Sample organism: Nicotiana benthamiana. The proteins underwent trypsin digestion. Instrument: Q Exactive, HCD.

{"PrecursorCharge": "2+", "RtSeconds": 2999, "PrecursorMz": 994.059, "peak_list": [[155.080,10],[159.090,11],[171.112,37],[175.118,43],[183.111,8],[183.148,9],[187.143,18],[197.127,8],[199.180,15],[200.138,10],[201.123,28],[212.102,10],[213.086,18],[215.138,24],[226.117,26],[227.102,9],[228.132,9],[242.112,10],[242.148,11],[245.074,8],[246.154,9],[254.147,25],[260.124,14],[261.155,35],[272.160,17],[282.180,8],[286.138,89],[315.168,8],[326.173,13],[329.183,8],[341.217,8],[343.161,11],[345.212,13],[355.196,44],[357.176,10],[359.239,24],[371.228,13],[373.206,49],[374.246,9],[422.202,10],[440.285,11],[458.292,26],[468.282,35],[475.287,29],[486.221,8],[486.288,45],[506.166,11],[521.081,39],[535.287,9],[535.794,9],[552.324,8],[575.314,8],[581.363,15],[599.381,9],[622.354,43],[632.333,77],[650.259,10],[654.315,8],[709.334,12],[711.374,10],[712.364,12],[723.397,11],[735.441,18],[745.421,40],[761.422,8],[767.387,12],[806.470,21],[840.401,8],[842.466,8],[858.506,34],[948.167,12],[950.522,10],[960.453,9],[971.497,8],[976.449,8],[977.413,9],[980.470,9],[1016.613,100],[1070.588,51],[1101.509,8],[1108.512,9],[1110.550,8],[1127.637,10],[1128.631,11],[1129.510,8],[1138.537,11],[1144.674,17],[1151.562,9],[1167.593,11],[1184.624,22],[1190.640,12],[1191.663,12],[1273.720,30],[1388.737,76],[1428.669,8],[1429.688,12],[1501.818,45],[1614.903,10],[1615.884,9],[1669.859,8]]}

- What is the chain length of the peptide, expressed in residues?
  A total of 18 residues.

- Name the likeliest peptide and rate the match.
  ITGTLIDEQPLAIFTINK, probability 99%

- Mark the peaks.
  y2 at 261.155, y3 at 374.246, y4 at 475.287, y5 at 622.354, y6 at 735.441, y7 at 806.470, y9 at 1016.613, y10 at 1144.674, y11 at 1273.720, y12 at 1388.737, y13 at 1501.818, y14 at 1614.903, b2 at 215.138, b3 at 272.160, b4 at 373.206, b5 at 486.288, b6 at 599.381, b9 at 971.497, y10-NH3 at 1127.637, b2-H2O at 197.127, b3-H2O at 254.147, b4-H2O at 355.196, b5-H2O at 468.282, b6-H2O at 581.363, a2 at 187.143, a4 at 345.212, int TGT-H2O at 242.112, int TGT at 260.124, int PLA at 282.180, int TIN at 329.183, int IDEQ at 486.221, y10-NH3 M+1 at 1128.631

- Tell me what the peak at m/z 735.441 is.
  The peak at m/z 735.441 comes from y6, that is, the last 6 residues (IFTINK), charge 1+.